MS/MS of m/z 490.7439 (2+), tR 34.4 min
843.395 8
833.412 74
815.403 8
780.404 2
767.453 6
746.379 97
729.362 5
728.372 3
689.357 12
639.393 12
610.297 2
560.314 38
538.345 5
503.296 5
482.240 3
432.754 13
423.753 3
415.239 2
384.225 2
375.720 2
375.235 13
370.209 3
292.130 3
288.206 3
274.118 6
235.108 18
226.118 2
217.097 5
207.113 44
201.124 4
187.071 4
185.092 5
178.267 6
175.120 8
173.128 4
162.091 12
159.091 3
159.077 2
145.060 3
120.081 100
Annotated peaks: y1+ (175.120); y2+ (288.206); y3+ (375.235); y4+ (503.296); y5+ (560.314); y6+ (689.357); y7+ (746.379); y8+ (833.412); b2+ (235.108); b3+ (292.130); y7-H2O+ (728.372); y8-H2O+ (815.403); b2-H2O+ (217.097); b3-H2O+ (274.118); a2+ (207.113); internal SG (145.060); internal GE-CO (159.077); internal SL-CO (173.128); internal GE (187.071); internal SL (201.124); immonium F (120.081)
Suggested sequence: FSGEGQSLR - very high, 99%
Elemental formula: C41H65N13O15 | Theoretical neutral mass: 979.4723 Da | Bond coverage: 8 of 8 | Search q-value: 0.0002 | Protein: Ubiquitin recognition factor in ER-associated degradation protein 1 (UFD1, Q92890) | Location: 293-301 | Protein's organism: Homo sapiens | Residues the ladder does not order: none

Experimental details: organism=Homo sapiens. The sample: clinical group: acute myeloid leukemia; extract: HLA-bound peptides (immunoprecipitation). Data were acquired on peptides that had not been treated with a protease. Tandem mass spectra were obtained by HCD.